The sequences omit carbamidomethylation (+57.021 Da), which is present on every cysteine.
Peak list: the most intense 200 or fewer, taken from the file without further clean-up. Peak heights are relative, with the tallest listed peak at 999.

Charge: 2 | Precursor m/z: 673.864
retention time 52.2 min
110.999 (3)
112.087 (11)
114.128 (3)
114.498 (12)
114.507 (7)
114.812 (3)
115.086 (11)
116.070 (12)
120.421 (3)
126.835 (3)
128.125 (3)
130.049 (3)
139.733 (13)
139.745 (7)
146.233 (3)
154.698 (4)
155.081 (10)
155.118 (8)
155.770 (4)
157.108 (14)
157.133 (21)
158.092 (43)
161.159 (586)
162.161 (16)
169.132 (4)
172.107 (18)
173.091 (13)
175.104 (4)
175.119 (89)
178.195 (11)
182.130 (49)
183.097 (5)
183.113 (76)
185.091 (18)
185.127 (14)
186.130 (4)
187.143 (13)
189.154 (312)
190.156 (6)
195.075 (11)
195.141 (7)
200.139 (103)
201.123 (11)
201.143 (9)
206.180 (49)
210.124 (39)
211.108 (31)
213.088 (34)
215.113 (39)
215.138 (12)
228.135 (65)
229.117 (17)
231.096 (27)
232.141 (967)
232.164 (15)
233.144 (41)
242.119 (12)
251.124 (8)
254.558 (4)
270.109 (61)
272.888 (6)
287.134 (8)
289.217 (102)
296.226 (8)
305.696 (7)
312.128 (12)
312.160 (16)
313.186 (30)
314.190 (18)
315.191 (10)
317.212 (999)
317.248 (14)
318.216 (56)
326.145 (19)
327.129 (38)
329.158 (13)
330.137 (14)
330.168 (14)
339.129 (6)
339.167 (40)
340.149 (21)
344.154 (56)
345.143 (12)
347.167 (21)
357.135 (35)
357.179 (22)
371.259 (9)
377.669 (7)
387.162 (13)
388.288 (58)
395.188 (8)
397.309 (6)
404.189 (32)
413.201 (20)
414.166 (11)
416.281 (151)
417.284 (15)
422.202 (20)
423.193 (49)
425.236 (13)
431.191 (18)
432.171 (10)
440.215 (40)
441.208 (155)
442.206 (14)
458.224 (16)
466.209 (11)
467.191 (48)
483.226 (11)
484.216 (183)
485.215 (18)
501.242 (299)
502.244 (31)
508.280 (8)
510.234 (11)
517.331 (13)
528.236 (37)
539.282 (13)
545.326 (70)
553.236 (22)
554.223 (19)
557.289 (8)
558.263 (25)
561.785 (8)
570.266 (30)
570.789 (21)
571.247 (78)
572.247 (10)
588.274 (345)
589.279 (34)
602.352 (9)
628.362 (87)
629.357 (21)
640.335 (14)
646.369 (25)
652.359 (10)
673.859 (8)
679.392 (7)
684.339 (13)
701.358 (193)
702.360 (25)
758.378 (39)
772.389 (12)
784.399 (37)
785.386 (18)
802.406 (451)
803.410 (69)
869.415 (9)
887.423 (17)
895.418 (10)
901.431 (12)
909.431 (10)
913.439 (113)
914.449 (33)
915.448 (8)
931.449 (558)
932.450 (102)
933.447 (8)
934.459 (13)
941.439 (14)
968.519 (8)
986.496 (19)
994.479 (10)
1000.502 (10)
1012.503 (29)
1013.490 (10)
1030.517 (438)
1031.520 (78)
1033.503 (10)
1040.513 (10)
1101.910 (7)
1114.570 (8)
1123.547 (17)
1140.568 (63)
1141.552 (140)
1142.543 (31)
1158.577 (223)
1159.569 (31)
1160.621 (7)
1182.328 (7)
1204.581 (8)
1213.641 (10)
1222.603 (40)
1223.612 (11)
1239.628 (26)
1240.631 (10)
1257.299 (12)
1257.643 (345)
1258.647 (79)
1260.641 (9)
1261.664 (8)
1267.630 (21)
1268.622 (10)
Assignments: 112.09 immonium R-NH3 | 155.08 internal PG | 157.11 y1-H2O+ | 158.09 y1-NH3+ | 161.16 a2+ | 162.16 a2+ M+1 | 175.12 y1+ | 183.11 internal IS-H2O | 185.09 internal SP | 187.14 internal TI-CO | 189.15 b2+ | 190.16 b2+ M+1 | 200.14 internal VQ-CO | 201.12 internal IS | 201.14 internal VQ-CO M+1 | 211.11 internal VE-H2O | 213.09 internal ET-H2O | 215.11 y2-NH3+ | 215.14 internal TI | 228.14 internal VQ | 229.12 internal VE | 231.10 internal ET | 232.14 y2+ | 233.14 y2+ M+1 | 270.11 internal PGD | 289.22 a3+ | 317.21 b3+ | 318.22 b3+ M+1 | 327.13 internal PGDG | 329.16 y3-H2O+ | 330.14 y3-NH3+ | 330.17 internal VET | 339.17 internal QVE-H2O | 347.17 y3+ | 357.18 internal QVE | 387.16 y4-NH3+ | 388.29 a4+ | 404.19 y4+ | 416.28 b4+ | 417.28 b4+ M+1 | 458.22 internal QVET | 483.23 y5-H2O+ | 484.22 y5-NH3+ | 485.22 y5-NH3+ M+1 | 501.24 y5+ | 502.24 y5+ M+1 | 517.33 a5+ | 545.33 b5+ | 570.27 y6-H2O+ | 570.79 y11-H2O++ | 571.25 y6-NH3+ | 572.25 y6-NH3+ M+1 | 588.27 y6+ | 589.28 y6+ M+1 | 628.36 b6-H2O+ | 646.37 b6+ | 701.36 y7+ | 702.36 y7+ M+1 | 784.40 y8-H2O+ | 785.39 y8-NH3+ | 802.41 y8+ | 803.41 y8+ M+1 | 913.44 y9-H2O+ | 914.45 y9-H2O+ M+1 | 915.45 y9-H2O+ M+2 | 931.45 y9+ | 932.45 y9+ M+1 | 933.45 y9+ M+2 | 1012.50 y10-H2O+ | 1013.49 y10-NH3+ | 1030.52 y10+ | 1031.52 y10+ M+1 | 1140.57 y11-H2O+ | 1141.55 y11-NH3+ | 1158.58 y11+ | 1239.63 y12-H2O+ | 1240.63 y12-H2O+ M+1 | 1257.64 y12+ | 1258.65 y12+ M+1
Best match: [Dimethyl:2H(4)]-GVQVETISPGDGR [highly likely, 90%]
Elemental formula: C56H91[2H]4N17O21; Calculated mass: 1345.7140 Da; Matched intensity: 83%; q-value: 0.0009; Protein: Peptidyl-prolyl cis-trans isomerase FKBP1A (Fkbp1a, P26883); Residues: 2-14; Species: Mus musculus; Precursor neutral mass: 1345.713 Da

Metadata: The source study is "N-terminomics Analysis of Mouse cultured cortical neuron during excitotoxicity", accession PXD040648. Organism: Mus musculus. Conditions of this sample: strain: C57BL/6; material: primary cortical neurons (embryonic, 7 days in vitro); medium: neurobasal medium with B27; extract: N-terminal peptide enrichment (TAILS); fraction: fraction 2. Peptides were produced with trypsin as the protease. Peptides were fragmented with HCD and the spectra were recorded on LTQ Orbitrap.